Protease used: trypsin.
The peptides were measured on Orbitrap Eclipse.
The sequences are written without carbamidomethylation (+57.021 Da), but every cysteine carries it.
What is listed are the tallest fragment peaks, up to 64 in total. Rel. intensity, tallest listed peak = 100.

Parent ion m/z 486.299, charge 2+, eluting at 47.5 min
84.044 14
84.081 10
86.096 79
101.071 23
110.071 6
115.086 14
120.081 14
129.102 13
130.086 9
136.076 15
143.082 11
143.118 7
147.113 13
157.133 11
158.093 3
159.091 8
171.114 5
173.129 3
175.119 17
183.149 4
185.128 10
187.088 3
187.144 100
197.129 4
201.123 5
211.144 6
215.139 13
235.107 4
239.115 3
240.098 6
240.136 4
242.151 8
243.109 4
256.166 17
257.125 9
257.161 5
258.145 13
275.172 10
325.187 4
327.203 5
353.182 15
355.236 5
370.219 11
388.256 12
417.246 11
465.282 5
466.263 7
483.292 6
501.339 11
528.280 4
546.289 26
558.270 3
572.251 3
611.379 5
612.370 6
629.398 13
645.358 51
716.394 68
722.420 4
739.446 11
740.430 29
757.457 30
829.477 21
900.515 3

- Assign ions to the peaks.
  84.04 = Q-NH3 immonium, 84.08 = K-NH3 immonium, 86.10 = L/I immonium, 101.07 = Q immonium, 129.10 = y1-H2O, 130.09 = y1-NH3, 147.11 = y1, 187.14 = a2, 197.13 = b2-H2O, 215.14 = b2, 257.16 = y2-H2O, 258.15 = y2-NH3, 275.17 = y2, 325.19 = b3-H2O, 355.24 = internal QLL, 388.26 = y3, 483.29 = internal LQQL, 501.34 = y4, 612.37 = y5-NH3, 629.40 = y5, 740.43 = y6-NH3, 757.46 = y6

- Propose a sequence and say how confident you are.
  TLQQLLQK, probability 99%
Apparently also in the isolation window: AALAVELER [z=2] - 143.08 = b2, 175.12 = y1, 256.17 = b3, 327.20 = b4, 417.25 = y3, 546.29 = y4, 645.36 = y5, 716.39 = y6, 829.48 = y7, 900.52 = y8